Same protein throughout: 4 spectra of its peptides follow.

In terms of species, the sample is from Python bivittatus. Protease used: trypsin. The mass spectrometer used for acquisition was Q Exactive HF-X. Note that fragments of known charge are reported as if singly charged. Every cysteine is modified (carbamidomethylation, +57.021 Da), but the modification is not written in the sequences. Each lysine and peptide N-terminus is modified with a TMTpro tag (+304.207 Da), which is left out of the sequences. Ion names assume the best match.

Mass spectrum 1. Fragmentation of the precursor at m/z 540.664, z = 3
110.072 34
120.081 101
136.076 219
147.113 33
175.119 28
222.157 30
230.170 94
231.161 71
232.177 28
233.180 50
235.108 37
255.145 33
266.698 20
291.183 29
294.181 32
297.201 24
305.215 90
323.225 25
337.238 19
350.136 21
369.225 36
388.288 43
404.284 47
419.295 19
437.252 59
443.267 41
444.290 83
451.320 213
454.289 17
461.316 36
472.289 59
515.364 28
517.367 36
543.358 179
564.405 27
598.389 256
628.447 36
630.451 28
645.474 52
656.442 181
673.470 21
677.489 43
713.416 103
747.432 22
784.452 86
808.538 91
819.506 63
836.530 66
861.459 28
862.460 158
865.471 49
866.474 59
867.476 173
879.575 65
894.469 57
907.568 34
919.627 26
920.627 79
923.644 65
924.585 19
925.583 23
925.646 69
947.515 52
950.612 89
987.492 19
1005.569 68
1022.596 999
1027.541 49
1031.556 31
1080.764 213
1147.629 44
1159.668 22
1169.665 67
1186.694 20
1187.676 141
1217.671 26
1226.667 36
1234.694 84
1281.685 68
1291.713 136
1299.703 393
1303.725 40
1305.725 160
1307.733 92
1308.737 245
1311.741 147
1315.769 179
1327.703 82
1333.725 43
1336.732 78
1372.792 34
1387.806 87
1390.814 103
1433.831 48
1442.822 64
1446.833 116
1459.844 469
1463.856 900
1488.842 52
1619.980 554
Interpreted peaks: 451.32 is y1 +K, 598.39 is y2 +F, 713.42 is y3 +D, 784.45 is y4 +A, 947.52 is y5 +Y, 1159.67 is y7 +VI, 461.32 is b1 +R, 231.16 is b1++, 673.47 is b3 +VI, 337.24 is b3++, 836.53 is b4 +Y, 907.57 is b5 +A, 454.29 is b5++, 1022.60 is b6 +D, 1169.67 is b7 +F, 291.18 is y2-NH3++, 543.36 is b2-NH3, 656.44 is b3-NH3, 819.51 is b4-NH3, 1005.57 is b6-NH3, 645.47 is a3, 808.54 is a4, 879.58 is a5, 1619.98 is precursor, 350.14 is internal-YAD, 120.08 is immonium F, 136.08 is immonium Y, 305.22 is intact tag
Top hit: RVIYADFK
Assignment confidence: 0.99

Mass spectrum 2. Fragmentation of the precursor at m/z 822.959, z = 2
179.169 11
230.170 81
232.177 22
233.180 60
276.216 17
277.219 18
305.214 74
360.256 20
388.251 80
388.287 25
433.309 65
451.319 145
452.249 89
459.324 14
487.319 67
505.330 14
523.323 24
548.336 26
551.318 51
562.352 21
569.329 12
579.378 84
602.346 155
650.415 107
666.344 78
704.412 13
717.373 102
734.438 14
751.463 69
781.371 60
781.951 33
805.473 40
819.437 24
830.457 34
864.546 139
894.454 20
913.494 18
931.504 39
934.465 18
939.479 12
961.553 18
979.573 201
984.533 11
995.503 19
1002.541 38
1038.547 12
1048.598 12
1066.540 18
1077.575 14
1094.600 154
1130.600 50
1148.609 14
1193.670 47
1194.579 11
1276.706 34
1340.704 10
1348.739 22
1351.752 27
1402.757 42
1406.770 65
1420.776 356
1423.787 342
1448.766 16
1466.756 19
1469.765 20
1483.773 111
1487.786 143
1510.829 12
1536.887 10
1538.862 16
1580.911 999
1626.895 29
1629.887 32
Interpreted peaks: 451.32 is y1 +K, 579.38 is y2 +Q, 650.42 is y3 +A, 751.46 is y4 +T, 864.55 is y5 +L, 979.57 is y6 +D, 1094.60 is y7 +N(deam), 1193.67 is y8 +V, 452.25 is b1 +M(ox), 551.32 is b2 +V, 666.34 is b3 +N(deam), 781.37 is b4 +D, 894.45 is b5 +L, 995.50 is b6 +T, 1066.54 is b7 +A, 433.31 is y1-H2O, 562.35 is y2-NH3, 734.44 is y4-NH3, 1077.58 is y7-NH3, 487.32 is b2-CH4SO, 602.35 is b3-CH4SO, 717.37 is b4-CH4SO, 830.46 is b5-CH4SO, 931.50 is b6-CH4SO, 1002.54 is b7-CH4SO, 1130.60 is b8-CH4SO, 523.32 is a2, 1038.55 is a7, 305.21 is intact tag
Top hit: M(ox)VN(deam)DLTAQK
Assignment confidence: 0.99

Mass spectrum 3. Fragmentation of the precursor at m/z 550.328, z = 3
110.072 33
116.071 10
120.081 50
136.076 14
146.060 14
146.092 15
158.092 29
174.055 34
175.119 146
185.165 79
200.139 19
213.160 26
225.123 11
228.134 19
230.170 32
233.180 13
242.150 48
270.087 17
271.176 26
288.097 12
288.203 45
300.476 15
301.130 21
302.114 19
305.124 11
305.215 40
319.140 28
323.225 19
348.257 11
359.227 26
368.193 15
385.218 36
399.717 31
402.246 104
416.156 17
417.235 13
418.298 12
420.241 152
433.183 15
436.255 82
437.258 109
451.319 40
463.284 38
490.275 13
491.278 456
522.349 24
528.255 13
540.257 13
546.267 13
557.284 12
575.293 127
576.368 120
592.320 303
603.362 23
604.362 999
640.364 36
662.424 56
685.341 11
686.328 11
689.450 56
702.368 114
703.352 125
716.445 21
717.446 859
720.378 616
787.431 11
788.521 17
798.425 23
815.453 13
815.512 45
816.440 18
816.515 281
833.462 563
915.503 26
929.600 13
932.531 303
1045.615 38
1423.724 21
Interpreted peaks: 175.12 is y1 +R, 288.20 is y2 +I, 402.25 is y3 +N, 592.32 is y4 +W(kyn), 720.38 is y5 +Q, 833.46 is y6 +I, 417.24 is y6++, 932.53 is y7 +V, 1045.62 is y8 +L, 420.24 is b1 +D, 491.28 is b2 +A, 604.36 is b3 +L, 717.45 is b4 +L, 816.52 is b5 +V, 929.60 is b6 +I, 158.09 is y1-NH3, 271.18 is y2-NH3, 385.22 is y3-NH3, 575.29 is y4-NH3, 703.35 is y5-NH3, 816.44 is y6-NH3, 915.50 is y7-NH3, 463.28 is a2, 576.37 is a3, 689.45 is a4, 788.52 is a5, 185.17 is internal-LV-CO, 200.14 is internal-NI-CO, 213.16 is internal-LV, 228.13 is internal-NI, 242.15 is internal-IQ, 305.12 is internal-W(kyn)N, 319.14 is internal-QW(kyn), 433.18 is internal-QW(kyn)N, 546.27 is internal-IQW(kyn)N, 305.22 is intact tag
Top hit: DALLVIQW(kyn)NIR
Assignment confidence: 0.90

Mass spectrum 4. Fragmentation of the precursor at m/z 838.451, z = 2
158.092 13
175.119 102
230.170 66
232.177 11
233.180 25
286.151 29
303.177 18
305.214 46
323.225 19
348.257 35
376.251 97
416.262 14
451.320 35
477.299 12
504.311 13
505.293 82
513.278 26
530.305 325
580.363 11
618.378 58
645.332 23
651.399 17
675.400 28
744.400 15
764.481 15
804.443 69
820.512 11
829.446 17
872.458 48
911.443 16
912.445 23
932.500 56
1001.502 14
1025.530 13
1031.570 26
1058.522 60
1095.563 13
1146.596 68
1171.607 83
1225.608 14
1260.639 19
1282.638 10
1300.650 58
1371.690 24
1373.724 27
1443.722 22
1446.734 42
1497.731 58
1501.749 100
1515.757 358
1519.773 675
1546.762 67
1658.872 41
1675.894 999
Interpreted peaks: 175.12 is y1 +R, 303.18 is y2 +Q, 416.26 is y3 +L, 530.31 is y4 +N, 645.33 is y5 +D, 744.40 is y6 +V, 872.46 is y7 +Q, 1001.50 is y8 +E, 1058.52 is y9 +G, 1171.61 is y10 +L, 1300.65 is y11 +E, 376.25 is b1 +A, 505.29 is b2 +E, 618.38 is b3 +L, 675.40 is b4 +G, 804.44 is b5 +E, 932.50 is b6 +Q, 1031.57 is b7 +V, 1146.60 is b8 +D, 1260.64 is b9 +N, 1373.72 is b10 +L, 158.09 is y1-NH3, 286.15 is y2-NH3, 513.28 is y4-NH3, 1282.64 is y11-H2O, 348.26 is a1, 477.30 is a2, 829.45 is precursor-H2O++, 1675.89 is precursor, 305.21 is intact tag
Top hit: AELGEQVDNLQR
Assignment confidence: 0.99

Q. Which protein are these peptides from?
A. Myosin heavy chain, cardiac muscle isoform isoform X3 (LOC103050634, A0A9F2QWV4).